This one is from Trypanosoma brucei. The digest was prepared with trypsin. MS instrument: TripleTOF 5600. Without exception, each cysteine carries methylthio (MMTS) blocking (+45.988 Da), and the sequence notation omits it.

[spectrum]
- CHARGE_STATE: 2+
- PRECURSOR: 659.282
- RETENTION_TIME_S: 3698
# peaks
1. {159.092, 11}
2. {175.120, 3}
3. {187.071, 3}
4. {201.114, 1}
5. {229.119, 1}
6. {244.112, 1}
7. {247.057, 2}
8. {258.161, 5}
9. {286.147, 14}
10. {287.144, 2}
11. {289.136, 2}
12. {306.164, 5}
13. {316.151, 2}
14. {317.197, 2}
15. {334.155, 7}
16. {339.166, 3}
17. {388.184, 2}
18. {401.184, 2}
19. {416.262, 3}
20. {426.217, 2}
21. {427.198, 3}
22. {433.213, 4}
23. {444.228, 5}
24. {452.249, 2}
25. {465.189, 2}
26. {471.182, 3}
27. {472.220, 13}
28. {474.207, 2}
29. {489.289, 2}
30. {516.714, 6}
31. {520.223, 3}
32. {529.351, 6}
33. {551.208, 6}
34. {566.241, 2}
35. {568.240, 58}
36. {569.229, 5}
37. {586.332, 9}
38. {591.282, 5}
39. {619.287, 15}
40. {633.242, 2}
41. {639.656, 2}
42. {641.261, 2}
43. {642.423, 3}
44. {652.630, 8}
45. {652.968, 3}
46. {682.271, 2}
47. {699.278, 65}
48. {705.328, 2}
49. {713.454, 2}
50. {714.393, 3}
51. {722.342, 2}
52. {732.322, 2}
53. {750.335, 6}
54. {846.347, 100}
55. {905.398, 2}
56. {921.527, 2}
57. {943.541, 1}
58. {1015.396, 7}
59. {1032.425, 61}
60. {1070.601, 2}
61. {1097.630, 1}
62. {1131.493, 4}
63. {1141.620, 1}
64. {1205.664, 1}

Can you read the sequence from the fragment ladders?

At charge 2+, a precursor m/z of 659.282 gives a neutral mass of 1316.549 Da.

We read the y series from the C-terminus, starting from water plus a proton (19.018):
y1 175.120: +156.102 = R
y3 471.182: +296.062 = a gap, perhaps C(+45.99) + F
y4 568.240: +97.058 = P
y5 699.278: +131.038 = M
y6 846.347: +147.069 = F
y7 1032.425: +186.078 = W
y8 1131.493: +99.068 = V
The gap from the last y ion to the whole peptide (MH+) is 186.06, which corresponds to a gap, perhaps W, or A + D, or E + G

From a start of one proton (1.007), the b ions read from the N-terminal end:
b? 187.071: +186.064 = a gap, perhaps W, or A + D, or E + G
b? 472.220: +285.149 = a gap, perhaps E + R, or V + W
b? 619.287: +147.067 = F
b? 750.335: +131.048 = M

Together the steps give {186.064}VWFMP{296.062}R, with each open stretch written as its mass.

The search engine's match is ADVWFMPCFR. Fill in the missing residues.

Gap 186.064 -> AD (186.064)
Gap 296.062 -> C(mmts)F (296.065)
Calculated mass 1316.550 Da; observed 1316.549 Da.

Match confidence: 0.99
Identified fragments: 175.120 is y1, 471.182 is y3, 568.240 is y4, 699.278 is y5, 846.347 is y6, 1032.425 is y7, 516.714 is y7++, 1131.493 is y8, 566.241 is y8++, 187.071 is b2, 472.220 is b4, 619.287 is b5, 750.335 is b6, 551.208 is y4-NH3, 1015.396 is y7-NH3, 732.322 is b6-H2O, 444.228 is a4, 722.342 is a6, 247.057 is internal-PC, 306.164 is internal-WF-CO, 334.155 is internal-WF, 401.184 is internal-DVW, 465.189 is internal-WFM, 159.092 is imm. W